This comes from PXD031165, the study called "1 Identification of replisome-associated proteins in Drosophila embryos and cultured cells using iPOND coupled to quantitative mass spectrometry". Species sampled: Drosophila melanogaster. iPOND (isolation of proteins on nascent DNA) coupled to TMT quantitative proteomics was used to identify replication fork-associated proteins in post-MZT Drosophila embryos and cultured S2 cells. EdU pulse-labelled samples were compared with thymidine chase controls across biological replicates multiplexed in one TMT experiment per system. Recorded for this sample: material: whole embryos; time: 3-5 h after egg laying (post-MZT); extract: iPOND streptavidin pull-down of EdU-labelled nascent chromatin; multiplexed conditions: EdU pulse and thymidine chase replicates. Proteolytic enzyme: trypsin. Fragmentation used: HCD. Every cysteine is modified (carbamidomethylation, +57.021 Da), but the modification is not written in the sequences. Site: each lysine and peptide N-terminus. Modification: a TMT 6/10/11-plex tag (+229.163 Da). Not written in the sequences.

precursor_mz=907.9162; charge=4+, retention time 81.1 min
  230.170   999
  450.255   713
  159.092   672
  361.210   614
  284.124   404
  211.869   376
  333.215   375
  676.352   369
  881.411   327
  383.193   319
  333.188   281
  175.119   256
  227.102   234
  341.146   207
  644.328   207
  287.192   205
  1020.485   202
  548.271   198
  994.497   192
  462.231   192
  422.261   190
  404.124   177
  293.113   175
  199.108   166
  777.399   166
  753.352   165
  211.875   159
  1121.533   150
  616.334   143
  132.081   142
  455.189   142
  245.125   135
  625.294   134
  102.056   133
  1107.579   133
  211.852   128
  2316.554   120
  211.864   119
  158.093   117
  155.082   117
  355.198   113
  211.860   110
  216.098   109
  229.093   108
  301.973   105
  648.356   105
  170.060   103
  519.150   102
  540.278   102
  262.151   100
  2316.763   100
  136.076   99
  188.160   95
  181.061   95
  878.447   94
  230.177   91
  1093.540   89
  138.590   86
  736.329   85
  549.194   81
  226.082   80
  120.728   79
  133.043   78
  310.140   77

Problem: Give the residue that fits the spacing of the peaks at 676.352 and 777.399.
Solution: Peak-to-peak difference 101.047; matches threonine (T), residue mass 101.048.

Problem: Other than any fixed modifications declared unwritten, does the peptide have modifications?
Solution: No reportable modification.

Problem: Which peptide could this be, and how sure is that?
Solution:
  GYPETENTWEPENNLDCQDLIQQYEASR | firm

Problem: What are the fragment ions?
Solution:
Imm-E: 102.056
Imm-C(cam): 133.043
Imm-Y: 136.076
y(1)-NH3: 158.093
Imm-W: 159.092
y(1): 175.119
tag ion: 230.170
y(2)-NH3: 245.125
y(2): 262.151
b(1): 287.192
y(3): 333.188
int. PEN: 341.146
int. DCQ: 404.124
a(2): 422.261
b(2): 450.255
int. PENN: 455.189
y(4): 462.231
int. DCQD: 519.150
y(5): 625.294
a(4): 648.356
b(4): 676.352
y(6)-NH3: 736.329
y(6): 753.352
b(5): 777.399
y(7): 881.411
y(8): 994.497
b(7): 1020.485
a(8): 1093.540
y(9): 1107.579
b(8): 1121.533